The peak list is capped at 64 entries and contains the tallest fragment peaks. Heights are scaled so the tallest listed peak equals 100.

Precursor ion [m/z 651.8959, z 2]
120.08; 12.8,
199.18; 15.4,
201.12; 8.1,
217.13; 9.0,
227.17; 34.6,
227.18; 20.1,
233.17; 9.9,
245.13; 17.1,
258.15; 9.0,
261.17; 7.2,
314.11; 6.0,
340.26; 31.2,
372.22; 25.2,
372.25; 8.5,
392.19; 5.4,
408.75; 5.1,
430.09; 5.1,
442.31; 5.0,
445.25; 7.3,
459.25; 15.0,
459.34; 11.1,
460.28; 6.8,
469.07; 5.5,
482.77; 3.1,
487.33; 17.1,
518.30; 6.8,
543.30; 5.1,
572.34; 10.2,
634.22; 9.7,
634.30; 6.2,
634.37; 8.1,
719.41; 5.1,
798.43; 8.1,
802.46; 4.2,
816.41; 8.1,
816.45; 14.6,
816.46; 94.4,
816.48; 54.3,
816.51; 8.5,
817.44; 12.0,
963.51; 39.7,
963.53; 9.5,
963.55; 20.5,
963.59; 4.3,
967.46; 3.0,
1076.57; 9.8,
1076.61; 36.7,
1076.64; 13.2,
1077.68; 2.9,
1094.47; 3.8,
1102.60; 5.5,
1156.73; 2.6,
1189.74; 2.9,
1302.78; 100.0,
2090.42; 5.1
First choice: LLLFPFLSPQK
Estimated confidence: secure
Mods: none
Chemical formula: C66H103N13O14
Explained intensity: 50%
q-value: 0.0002
Species: Mus musculus
Assigned peaks:
- a2, 199.18
- b2, 227.17
- y2-NH3, 258.15
- b3, 340.26
- y3, 372.22
- int. PFLS, 445.25
- y4, 459.25
- b4, 487.33
- y5, 572.34
- y6, 719.41
- y7, 816.46
- y8, 963.53
- y9, 1076.61
- p, 1302.78

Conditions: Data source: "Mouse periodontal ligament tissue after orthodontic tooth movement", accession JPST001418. Organism: Mus musculus. Sample conditions: strain: C57BL/6J; material: periodontal ligament, distal side (tension); treatment: orthodontic tooth movement (Ni-Ti coil spring, 25 gf); time: 14 days. Protease for the digest: trypsin. The measurements were made on TripleTOF 5600.